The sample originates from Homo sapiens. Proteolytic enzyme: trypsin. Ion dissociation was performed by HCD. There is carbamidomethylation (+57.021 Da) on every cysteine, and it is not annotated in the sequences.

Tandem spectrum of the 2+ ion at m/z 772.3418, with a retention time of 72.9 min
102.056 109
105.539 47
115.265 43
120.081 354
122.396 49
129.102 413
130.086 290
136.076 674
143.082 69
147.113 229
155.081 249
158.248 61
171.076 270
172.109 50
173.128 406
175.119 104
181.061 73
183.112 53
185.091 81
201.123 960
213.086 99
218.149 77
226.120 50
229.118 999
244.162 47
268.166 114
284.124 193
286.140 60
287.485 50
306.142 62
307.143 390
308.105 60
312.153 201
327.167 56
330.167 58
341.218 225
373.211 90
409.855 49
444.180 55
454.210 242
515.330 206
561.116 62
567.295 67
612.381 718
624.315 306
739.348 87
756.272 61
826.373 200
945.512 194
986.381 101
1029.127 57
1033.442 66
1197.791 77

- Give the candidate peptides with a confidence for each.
  VEVTECSDGLFCK, 95%

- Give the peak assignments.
  147.113 [y1] | 307.143 [y2] | 454.210 [y3] | 567.295 [y4] | 624.315 [y5] | 739.348 [y6] | 826.373 [y7] | 229.118 [b2] | 129.102 [y1-H2O] | 130.086 [y1-NH3] | 201.123 [a2] | 286.140 [internal DGL] | 308.105 [internal FC] | 312.153 [internal EVT-H2O] | 330.167 [internal EVT] | 102.056 [Imm-E] | 120.081 [Imm-F]

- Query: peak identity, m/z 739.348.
  m/z 739.348 corresponds to y6, i.e. the last 6 residues (DGLFCK), charge 1+.

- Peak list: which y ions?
  y1, y2, y3, y4, y5, y6 and y7.

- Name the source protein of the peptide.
  Vascular endothelial growth factor receptor 2 (KDR, P35968), residues 74 to 86.

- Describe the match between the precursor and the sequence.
  The expected m/z is 772.3420, making the error -0.2 ppm.